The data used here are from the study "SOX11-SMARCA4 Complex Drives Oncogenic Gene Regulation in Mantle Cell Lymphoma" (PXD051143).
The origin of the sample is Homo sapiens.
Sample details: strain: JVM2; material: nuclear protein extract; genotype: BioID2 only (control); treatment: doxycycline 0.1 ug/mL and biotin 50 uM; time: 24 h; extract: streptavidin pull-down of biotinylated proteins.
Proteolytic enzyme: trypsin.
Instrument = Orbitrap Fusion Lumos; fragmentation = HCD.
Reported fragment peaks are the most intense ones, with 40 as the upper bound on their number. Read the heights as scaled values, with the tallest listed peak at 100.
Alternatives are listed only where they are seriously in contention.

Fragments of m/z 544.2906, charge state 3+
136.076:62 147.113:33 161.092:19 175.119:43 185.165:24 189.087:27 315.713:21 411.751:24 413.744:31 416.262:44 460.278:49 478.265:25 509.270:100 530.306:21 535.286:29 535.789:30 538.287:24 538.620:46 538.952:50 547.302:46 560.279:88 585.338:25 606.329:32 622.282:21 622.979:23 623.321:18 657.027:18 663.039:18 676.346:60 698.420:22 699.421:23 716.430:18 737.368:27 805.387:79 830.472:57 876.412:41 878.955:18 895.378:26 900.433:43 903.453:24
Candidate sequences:
- LREK(+58.01)LQEEMLQR [moderate]
Fragment assignments: y1 175.12; b6 2+ 413.74; y3 416.26; b7 2+ 478.27; precursor-H2O 3+ 538.29; precursor-NH3 3+ 538.62; precursor-NH3 3+ iso1 538.95; y4 547.30; b4 585.34; y5 676.35; b5 698.42; y6 805.39